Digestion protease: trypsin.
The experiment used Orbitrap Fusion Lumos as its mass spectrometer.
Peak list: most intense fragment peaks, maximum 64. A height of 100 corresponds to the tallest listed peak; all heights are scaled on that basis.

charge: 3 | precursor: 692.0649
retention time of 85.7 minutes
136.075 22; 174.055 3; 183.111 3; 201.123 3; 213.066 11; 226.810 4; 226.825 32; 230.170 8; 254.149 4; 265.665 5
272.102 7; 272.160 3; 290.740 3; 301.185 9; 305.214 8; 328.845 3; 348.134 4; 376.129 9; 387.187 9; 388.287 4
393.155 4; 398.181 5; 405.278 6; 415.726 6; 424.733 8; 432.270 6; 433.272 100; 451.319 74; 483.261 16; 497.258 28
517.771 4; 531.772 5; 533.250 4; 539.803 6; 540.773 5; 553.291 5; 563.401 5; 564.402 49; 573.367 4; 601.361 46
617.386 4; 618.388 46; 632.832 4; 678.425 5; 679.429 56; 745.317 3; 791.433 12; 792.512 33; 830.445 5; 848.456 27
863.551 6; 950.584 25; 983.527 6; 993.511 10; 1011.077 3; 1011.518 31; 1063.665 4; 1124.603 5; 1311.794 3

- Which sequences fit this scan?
  #1 (tmtpro)-QPAW(kyn)GYISALDLK(tmtpro): high

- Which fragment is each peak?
  433.272 b(1) | 451.319 y(1) | 679.429 y(3) | 564.402 y(2) | 601.361 b(3) | 792.512 y(4) | 1011.518 b(6) | 848.456 b(5) | 950.584 y(6) | 136.075 imm. Y | 791.433 b(4) | 993.511 b(6)-H2O | 387.187 int. SALD | 305.214 cleaved tag | 983.527 a(6) | 405.278 a(1) | 863.551 y(5) | 1124.603 b(7) | 830.445 b(5)-H2O | 254.149 int. ISA-H2O | 573.367 a(3) | 1063.665 y(7) | 272.160 int. ISA | 201.123 int. IS | 183.111 int. IS-H2O

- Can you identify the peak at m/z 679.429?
  For m/z 679.429, the assignment is y(3): the last 3 residues (DLK), charge 1+.